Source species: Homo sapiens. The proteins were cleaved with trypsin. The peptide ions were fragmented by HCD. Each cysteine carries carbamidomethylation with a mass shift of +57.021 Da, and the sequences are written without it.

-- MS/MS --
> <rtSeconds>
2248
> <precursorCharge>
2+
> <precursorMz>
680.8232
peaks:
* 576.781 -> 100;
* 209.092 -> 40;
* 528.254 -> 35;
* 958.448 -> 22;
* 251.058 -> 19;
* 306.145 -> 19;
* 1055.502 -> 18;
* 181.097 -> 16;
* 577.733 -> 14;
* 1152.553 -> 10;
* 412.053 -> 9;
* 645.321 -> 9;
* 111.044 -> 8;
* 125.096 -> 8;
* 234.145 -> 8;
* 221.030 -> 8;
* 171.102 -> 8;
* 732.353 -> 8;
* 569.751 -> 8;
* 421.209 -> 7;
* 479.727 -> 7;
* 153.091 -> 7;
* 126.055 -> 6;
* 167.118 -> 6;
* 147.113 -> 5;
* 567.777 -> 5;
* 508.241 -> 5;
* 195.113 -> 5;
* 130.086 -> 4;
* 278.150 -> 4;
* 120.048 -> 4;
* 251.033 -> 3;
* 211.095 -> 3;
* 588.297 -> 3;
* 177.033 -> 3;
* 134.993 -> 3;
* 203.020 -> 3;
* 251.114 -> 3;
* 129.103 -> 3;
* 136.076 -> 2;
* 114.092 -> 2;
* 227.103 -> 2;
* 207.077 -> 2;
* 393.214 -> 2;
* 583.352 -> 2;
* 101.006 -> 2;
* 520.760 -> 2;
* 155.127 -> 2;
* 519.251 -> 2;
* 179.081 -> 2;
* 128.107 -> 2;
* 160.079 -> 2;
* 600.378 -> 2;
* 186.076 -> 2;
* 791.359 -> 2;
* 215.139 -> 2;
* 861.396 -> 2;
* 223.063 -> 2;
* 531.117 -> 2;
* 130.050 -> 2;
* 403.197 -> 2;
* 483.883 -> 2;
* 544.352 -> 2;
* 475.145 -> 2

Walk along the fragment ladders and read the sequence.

Since the precursor at m/z 680.8232 has charge 2+, its neutral mass is 1359.632 Da.

y series, C-terminal end first, starting from the mass of water plus a proton (19.018):
y1 147.113: +128.095 = K
y2 234.145: +87.032 = S
y(n) 588.297: +354.152 = unidentified residues
y(n) 645.321: +57.024 = G
y(n) 732.353: +87.032 = S
y(n) 861.396: +129.043 = E
y(n) 958.448: +97.052 = P
y(n) 1055.502: +97.054 = P
y(n) 1152.553: +97.051 = P
Intact peptide (MH+) less the final y ion: 208.09 = perhaps A + H (order unknown)

With a proton (1.007) as the starting point, the b ladder from the N-terminus reads:
b2 209.092: +208.085 = perhaps A + H (order unknown)
b3 306.145: +97.053 = P
b4 403.197: +97.052 = P

Putting the steps together: <gap 208.085>PPPESG<gap 354.152>SK. This is not a full sequence.

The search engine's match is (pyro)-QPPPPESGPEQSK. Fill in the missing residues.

The gap of 208.085 is (pyro)-QP, calculated 208.085.
The gap of 354.152 is PEQ, calculated 354.154.
Calculated mass 1359.631 Da; observed 1359.632 Da.

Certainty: very high
Labelled peaks:
  129.103 y1-H2O
  130.086 y1-NH3
  147.113 y1
  167.118 PP-CO internal
  181.097 a2
  195.113 PP internal
  209.092 b2
  227.103 PE internal
  234.145 y2
  278.150 a3
  306.145 b3
  403.197 b4
  421.209 PPPE internal
  479.727 y9^2
  508.241 PPPES internal
  519.251 y10-H2O^2
  528.254 y10^2
  567.777 y11-H2O^2
  576.781 y11^2
  588.297 y5
  645.321 y6
  732.353 y7
  861.396 y8
  958.448 y9
  1055.502 y10
  1152.553 y11